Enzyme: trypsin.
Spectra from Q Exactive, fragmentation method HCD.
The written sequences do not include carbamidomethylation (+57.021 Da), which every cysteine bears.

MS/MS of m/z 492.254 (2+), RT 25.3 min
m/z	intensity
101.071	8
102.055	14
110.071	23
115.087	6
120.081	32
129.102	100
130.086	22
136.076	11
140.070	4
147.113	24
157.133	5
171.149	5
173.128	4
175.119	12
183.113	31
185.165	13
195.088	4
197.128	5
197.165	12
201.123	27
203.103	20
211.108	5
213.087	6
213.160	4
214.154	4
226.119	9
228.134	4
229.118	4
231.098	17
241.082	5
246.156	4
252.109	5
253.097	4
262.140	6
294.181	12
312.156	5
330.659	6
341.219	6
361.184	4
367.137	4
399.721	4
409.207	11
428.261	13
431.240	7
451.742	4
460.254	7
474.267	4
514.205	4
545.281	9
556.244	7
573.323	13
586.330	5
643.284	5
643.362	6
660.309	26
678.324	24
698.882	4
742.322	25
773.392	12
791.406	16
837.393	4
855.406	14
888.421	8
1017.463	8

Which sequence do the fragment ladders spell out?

The precursor sits at m/z 492.254 with charge 2+, so the neutral mass is 982.493 Da.

The y series is read from the C-terminus and starts from water plus a proton (19.018):
y1 147.113: +128.095 = K
y2 262.140: +115.027 = D
y3 409.207: +147.067 = F
y4 556.244: +147.037 = M(+15.99)
y5 742.322: +186.078 = W
y6 855.406: +113.084 = L/I
From the final y ion to the full peptide (MH+): 128.09 = K

b ions: N-terminus first, starting mass one proton (1.007):
b ion 428.261: +427.254 = an unresolved gap
b ion 837.393: +409.132 = an unresolved gap
Difference between MH+ less water and the last b ion: 128.10 = K

The sequence assigned to this spectrum is KIWM(+15.99)FDK, and its computed mass is 982.495 Da. The masses do not tell L from I, so that choice is not read from the ladders.

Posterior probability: 99%
Identified fragments: 120.081 = imm. F; 129.102 = y1-H2O; 130.086 = y1-NH3; 147.113 = y1; 262.140 = y2; 409.207 = y3; 428.261 = b3; 460.254 = parent-CH4SO++; 556.244 = y4; 678.324 = y5-CH4SO; 742.322 = y5; 773.392 = b6-CH4SO; 791.406 = y6-CH4SO; 837.393 = b6; 855.406 = y6